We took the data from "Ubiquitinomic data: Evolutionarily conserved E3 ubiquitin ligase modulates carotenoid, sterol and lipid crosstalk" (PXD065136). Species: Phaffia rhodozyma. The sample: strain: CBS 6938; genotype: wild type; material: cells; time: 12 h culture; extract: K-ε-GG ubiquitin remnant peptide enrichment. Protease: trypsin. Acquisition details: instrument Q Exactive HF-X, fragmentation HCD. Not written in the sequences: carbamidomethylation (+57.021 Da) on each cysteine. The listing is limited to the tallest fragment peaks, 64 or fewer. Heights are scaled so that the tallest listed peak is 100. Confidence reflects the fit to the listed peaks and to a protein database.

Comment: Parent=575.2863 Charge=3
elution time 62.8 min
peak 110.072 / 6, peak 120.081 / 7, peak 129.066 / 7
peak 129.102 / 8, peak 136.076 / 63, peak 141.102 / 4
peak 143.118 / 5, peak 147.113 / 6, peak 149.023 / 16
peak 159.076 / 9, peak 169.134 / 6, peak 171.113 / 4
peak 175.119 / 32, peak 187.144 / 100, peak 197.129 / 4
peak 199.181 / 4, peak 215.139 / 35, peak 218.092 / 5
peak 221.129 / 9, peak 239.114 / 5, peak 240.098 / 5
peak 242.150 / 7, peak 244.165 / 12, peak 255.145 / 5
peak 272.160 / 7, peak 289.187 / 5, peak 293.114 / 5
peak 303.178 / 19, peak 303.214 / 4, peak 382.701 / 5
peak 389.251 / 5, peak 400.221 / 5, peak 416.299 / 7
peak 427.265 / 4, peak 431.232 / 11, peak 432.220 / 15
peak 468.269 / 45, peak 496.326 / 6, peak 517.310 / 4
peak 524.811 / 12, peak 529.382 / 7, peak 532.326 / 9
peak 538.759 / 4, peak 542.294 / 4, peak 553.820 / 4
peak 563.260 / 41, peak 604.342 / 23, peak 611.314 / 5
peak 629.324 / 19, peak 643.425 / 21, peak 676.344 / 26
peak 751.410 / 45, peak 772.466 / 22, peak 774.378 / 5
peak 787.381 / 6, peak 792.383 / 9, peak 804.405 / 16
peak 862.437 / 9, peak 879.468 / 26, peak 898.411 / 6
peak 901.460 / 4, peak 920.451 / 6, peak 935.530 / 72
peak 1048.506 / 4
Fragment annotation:
- 175.12: y(1) +R
- 303.18: y(2) +Q
- 432.22: y(3) +E
- 563.26: y(4) +M
- 676.34: y(5) +I
- 804.41: y(6) +Q
- 427.27: b(3) +K(gg)LA
- 542.29: b(4) +D
- 629.32: b(5) +S
- 792.38: b(6) +Y
- 920.45: b(7) +Q
- 1048.51: b(8) +Q
- 787.38: y(6)-NH3
- 611.31: b(5)-H2O
- 774.38: b(6)-H2O
- 136.08: imm Y
Leading candidate: K(gg)LADSYQQIMEQR [0.99]
Mass error: +0.7 ppm; Matched intensity: 30%; Backbone bonds with an ion: 10 of 12; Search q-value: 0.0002; Protein's organism: Phaffia rhodozyma; Stretches of unproven order: K1-A3
Apparently also in the isolation window: TGLQFSQTLR [z=2] - b(2) 159.08, b(3) 272.16, y(3) 389.25, b(4) 400.22, y(4) 517.31, y(5) 604.34, y(6) 751.41, y(7) 879.47